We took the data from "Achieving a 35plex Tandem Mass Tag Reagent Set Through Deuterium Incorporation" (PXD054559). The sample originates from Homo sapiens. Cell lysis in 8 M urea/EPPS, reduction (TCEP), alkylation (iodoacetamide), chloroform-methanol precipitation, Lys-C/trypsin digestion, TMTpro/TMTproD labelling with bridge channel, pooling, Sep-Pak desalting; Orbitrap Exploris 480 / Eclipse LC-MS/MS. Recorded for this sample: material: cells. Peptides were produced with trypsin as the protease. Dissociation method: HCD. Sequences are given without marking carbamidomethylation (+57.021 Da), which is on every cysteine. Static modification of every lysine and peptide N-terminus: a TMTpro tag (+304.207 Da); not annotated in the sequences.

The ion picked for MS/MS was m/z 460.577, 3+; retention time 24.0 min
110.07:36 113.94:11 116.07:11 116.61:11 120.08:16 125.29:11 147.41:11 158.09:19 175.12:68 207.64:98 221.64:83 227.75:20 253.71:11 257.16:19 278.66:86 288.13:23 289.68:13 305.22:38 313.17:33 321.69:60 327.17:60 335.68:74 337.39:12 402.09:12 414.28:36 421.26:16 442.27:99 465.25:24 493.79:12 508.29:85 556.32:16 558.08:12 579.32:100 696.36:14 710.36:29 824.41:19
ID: HNNMASFVR
Reliability: 99%
Measured neutral mass: 1378.709 Da | Residues whose order the peaks leave open: F7-V8
Fragment annotation:
579.32,y5
442.27,b1
278.66,b2 2+
508.29,y4
221.64,b1 2+
335.68,b3 2+
175.12,y1
327.17,b3-NH3 2+
305.22,intact tag
414.28,a1
110.07,imm H
710.36,y6
824.41,y7
158.09,y1-NH3
257.16,y2-NH3
421.26,y3
556.32,b2
120.08,imm F